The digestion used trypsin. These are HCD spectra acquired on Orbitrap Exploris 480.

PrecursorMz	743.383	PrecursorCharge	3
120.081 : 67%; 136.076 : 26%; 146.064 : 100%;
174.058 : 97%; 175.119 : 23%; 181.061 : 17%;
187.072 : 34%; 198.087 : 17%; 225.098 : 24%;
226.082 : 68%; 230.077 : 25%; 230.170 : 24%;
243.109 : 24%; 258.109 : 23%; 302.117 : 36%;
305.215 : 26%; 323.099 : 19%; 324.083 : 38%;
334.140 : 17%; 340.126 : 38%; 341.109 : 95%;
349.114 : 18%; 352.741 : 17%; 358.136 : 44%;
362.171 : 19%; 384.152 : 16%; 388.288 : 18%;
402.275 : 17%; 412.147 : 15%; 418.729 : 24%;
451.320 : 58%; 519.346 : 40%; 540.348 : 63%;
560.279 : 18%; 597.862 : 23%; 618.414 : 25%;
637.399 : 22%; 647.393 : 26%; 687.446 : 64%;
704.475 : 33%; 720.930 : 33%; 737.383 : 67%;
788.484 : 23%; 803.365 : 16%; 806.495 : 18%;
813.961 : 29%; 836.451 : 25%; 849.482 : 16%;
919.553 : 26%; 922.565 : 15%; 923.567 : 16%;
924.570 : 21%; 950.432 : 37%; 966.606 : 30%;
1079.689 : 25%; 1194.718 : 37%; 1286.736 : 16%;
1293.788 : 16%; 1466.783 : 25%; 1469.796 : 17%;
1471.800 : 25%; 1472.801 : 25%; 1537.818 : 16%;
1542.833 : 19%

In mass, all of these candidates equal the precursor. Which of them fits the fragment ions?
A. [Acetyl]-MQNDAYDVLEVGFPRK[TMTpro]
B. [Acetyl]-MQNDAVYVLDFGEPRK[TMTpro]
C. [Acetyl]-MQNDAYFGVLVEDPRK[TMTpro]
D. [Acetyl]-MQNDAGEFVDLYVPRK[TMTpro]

The answer is [Acetyl]-MQNDAGEFVDLYVPRK[TMTpro], option D. Matched fragment ions of the b and y series: 7 for A, 7 for B, 7 for C and 16 for D.

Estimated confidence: very high
What each peak is:
  120.081 imm F
  136.076 imm Y
  146.064 a(1)
  174.058 b(1)
  187.072 internal DA
  230.077 internal ND
  243.109 internal QN
  258.109 internal AGE
  302.117 b(2)
  305.215 whole tag
  334.140 internal GEF
  352.741 y(3)^2
  358.136 internal QND
  362.171 internal FVD
  402.275 y(4)^2
  451.320 y(1)
  540.348 y(6)^2
  597.862 y(7)^2
  647.393 y(8)^2
  687.446 y(3)-NH3
  704.475 y(3)
  720.930 y(9)^2
  737.383 p-H2O^3
  813.961 y(11)^2
  849.482 y(12)^2
  966.606 y(5)
  1079.689 y(6)
  1194.718 y(7)
  1293.788 y(8)